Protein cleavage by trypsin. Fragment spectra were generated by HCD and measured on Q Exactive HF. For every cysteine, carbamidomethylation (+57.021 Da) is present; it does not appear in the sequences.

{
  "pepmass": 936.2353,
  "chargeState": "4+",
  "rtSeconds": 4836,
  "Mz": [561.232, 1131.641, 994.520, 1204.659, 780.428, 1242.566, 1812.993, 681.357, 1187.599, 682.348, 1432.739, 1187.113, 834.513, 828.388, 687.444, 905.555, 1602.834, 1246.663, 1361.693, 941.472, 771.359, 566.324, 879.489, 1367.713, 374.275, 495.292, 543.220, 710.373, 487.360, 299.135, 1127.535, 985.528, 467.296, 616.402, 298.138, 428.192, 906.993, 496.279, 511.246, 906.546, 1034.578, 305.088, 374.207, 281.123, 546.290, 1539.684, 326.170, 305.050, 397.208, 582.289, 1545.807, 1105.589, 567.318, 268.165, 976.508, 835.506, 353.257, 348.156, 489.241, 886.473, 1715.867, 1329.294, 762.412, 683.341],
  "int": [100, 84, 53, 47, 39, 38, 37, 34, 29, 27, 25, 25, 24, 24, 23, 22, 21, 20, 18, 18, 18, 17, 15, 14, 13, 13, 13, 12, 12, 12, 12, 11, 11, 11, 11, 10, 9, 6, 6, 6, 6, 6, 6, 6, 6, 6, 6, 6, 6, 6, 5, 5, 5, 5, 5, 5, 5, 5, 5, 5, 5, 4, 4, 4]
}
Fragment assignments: 268.165: internal GPL | 298.138: internal PEA | 299.135: internal PGGS | 326.170: internal DPL | 348.156: internal EAF | 374.207: internal PLY | 374.275: y3+ | 397.208: internal PLGE | 467.296: a6+ | 487.360: y4+ | 495.292: b6+ | 496.279: internal PLGEV | 561.232: internal PGGSFD | 566.324: y10++ | 567.318: internal PLGLAD | 616.402: y5+ | 681.357: b8+ | 687.444: y6+ | 762.412: b9-H2O+ | 780.428: b9+ | 834.513: y7+ | 905.555: y8+ | 906.993: y17++ | 1034.578: y9+ | 1131.641: y10+ | 1187.113: y23++ | 1246.663: y11+ | 1361.693: y12+ | 1432.739: y13+ | 1545.807: y14+ | 1602.834: y15+ | 1812.993: y17+
Peptide: VAGGPLGEVTDPLYPGGSFDPLGLADDPEAFAELKVK
Probability: 0.90
Not ruled out: none
Modified residues: none
Chemical formula: C171H261N39O55
Calculated monoisotopic mass: 3740.8825 Da
Share of listed intensity explained: 60%
Bond coverage: 18 of 36
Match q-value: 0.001
Observed mass: 3740.912 Da
Order taken from the database: V1-L6, G7-E8, T10-Y14, P15-D20, P21-L22, K35-K37